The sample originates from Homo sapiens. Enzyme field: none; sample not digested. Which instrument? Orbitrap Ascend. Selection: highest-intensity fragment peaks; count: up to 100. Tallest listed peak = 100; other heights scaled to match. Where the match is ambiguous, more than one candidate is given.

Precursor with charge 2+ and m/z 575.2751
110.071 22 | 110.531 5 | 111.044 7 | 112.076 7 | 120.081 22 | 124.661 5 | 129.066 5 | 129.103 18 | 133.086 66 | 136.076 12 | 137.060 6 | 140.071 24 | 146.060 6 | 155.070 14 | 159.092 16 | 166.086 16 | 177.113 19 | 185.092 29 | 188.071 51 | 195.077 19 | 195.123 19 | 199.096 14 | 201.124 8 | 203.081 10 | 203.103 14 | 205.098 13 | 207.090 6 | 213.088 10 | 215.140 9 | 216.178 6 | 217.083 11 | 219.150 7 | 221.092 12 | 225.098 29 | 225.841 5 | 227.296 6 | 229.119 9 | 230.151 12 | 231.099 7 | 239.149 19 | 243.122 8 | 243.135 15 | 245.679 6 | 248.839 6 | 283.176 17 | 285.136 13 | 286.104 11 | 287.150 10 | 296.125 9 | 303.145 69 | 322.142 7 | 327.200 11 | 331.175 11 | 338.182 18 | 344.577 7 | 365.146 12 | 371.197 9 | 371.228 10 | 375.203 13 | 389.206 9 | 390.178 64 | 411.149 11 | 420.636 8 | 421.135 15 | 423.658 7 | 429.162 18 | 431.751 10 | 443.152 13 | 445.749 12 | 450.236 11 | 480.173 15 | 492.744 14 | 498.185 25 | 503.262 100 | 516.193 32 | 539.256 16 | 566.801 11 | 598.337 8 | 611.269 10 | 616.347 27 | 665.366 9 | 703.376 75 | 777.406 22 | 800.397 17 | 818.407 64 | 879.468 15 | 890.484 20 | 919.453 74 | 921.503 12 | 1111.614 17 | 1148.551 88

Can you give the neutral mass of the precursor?
Evaluating 2 × (m/z − 1.00728) gives 1148.536 Da.

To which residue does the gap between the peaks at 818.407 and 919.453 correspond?
Delta = 101.046; match: threonine (T) (residue mass 101.048).

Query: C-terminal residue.
F, that is, phenylalanine.

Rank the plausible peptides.
ETTDSILSHF (99%)

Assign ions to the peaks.
110.071: imm(H), 120.081: imm(F), 166.086: y1, 203.103: a2, 213.088: b2-H2O, 231.099: b2, 285.136: y2-H2O, 303.145: y2, 338.182: int(LSH), 390.178: y3, 429.162: b4-H2O, 503.262: y4, 516.193: b5-H2O, 598.337: y5-H2O, 616.347: y5, 703.376: y6, 800.397: y7-H2O, 818.407: y7, 919.453: y8

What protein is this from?
Microtubule-actin cross-linking factor 1, isoforms 1/2/3/4/5 (MACF1, Q9UPN3), residues 4084 to 4093.

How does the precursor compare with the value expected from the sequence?
The expected m/z is 575.2748, making the error +0.6 ppm.

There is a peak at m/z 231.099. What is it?
The signal at m/z 231.099 corresponds to b2, namely the first 2 residues (ET), charge 1+.